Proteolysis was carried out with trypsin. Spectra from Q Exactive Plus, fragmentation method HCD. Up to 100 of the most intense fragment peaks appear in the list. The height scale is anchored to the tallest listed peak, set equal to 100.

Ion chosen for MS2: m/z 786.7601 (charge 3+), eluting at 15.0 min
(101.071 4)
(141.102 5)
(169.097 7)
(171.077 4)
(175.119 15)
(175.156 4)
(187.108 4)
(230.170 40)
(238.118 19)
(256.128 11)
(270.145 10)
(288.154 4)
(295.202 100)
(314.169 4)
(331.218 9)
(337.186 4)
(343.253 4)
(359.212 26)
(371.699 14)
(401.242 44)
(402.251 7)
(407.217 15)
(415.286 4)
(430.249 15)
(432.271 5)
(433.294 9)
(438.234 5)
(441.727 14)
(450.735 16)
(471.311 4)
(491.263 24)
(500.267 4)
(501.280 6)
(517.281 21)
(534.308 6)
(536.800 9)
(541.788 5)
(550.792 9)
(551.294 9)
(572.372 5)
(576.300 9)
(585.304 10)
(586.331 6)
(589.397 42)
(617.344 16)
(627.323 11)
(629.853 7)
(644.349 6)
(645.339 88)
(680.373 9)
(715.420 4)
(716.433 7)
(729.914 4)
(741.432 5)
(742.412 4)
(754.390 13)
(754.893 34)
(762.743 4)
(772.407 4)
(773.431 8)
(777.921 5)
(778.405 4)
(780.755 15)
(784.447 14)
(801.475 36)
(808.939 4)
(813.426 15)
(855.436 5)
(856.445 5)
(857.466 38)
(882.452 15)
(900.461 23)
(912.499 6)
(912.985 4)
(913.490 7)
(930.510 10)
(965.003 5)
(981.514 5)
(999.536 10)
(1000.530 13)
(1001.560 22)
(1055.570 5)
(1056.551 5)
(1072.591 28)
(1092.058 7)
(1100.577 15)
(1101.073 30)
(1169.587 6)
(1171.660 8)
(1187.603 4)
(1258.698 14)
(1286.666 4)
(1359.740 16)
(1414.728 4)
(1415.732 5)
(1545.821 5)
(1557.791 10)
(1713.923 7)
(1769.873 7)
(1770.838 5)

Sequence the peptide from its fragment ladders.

The neutral mass of the precursor (m/z 786.7601, 3+) is 2357.258 Da.

The y series is read from the C-terminus and starts from water plus a proton (19.018):
y1 175.119: +156.101 = R
y3 589.397: +414.278 = possibly G + K(+229.16)
y5 801.475: +212.078 = possibly D + P
y6 930.510: +129.035 = E
y7 1001.560: +71.050 = A
y8 1072.591: +71.031 = A
y9 1171.660: +99.069 = V
y10 1258.698: +87.038 = S
y11 1359.740: +101.042 = T
y ion 1713.923: +354.183 = a stretch that the mass alone does not identify
From the end of the y ladder to the whole peptide (MH+): 644.34 = a stretch that the mass alone does not identify

Here is the b series, read from the N-terminus and starting from a proton (1.007):
b1 359.212: +358.205 = E with the terminal +229.16
b2 430.249: +71.037 = A
b3 517.281: +87.032 = S
b4 645.339: +128.058 = Q
b6 813.426: +168.087 = possibly A + P
b7 900.461: +87.035 = S
b8 999.536: +99.075 = V
b9 1100.577: +101.041 = T
b10 1187.603: +87.026 = S
b11 1286.666: +99.063 = V
b ion 1557.791: +271.125 = possibly D + R
b ion 1769.873: +212.082 = possibly D + P
Between the last b ion and the whole peptide (MH+ - H2O): 570.38 = a stretch that the mass alone does not identify

That gives (+229.16)-EASQ[gap 168.087]SVTSVAAE[gap 212.082][gap 414.278]R; these steps do not settle the rest.

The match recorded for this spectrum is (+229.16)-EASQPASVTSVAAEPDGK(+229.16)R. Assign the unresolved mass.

168.087: PA, 168.090 by calculation
212.082: PD, 212.080 by calculation
414.278: GK(+229.16), 414.279 by calculation
Peptide mass: 2357.259 Da (calculated).

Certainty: 99%
Labelled peaks: 175.119 -> y1 | 589.397 -> y3 | 295.202 -> y3^2 | 801.475 -> y5 | 401.242 -> y5^2 | 930.510 -> y6 | 1001.560 -> y7 | 501.280 -> y7^2 | 1072.591 -> y8 | 536.800 -> y8^2 | 1171.660 -> y9 | 586.331 -> y9^2 | 1258.698 -> y10 | 629.853 -> y10^2 | 1359.740 -> y11 | 680.373 -> y11^2 | 729.914 -> y12^2 | 773.431 -> y13^2 | 808.939 -> y14^2 | 1713.923 -> y15 | 857.466 -> y15^2 | 1000.530 -> y18^2 | 359.212 -> b1 | 430.249 -> b2 | 517.281 -> b3 | 645.339 -> b4 | 813.426 -> b6 | 900.461 -> b7 | 999.536 -> b8 | 1100.577 -> b9 | 1187.603 -> b10 | 1286.666 -> b11 | 1557.791 -> b14 | 1769.873 -> b16 | 572.372 -> y3-17 | 784.447 -> y5-17 | 912.499 -> y6-18 | 913.490 -> y6-17 | 1055.570 -> y8-17 | 912.985 -> y16-17^2 | 627.323 -> b4-18 | 882.452 -> b7-18 | 981.514 -> b8-18 | 1169.587 -> b10-18 | 331.218 -> a1 | 402.251 -> a2 | 617.344 -> a4 | 780.755 -> parent-18^3 | 141.102 -> PA-28 internal | 169.097 -> PA internal | 187.108 -> SV internal | 238.118 -> PAS-18 internal | 256.128 -> PAS internal | 270.145 -> SVT-18 internal | 288.154 -> SVT internal | 415.286 -> GK(+229.16) internal | 101.071 -> immonium Q | 230.170 -> intact tag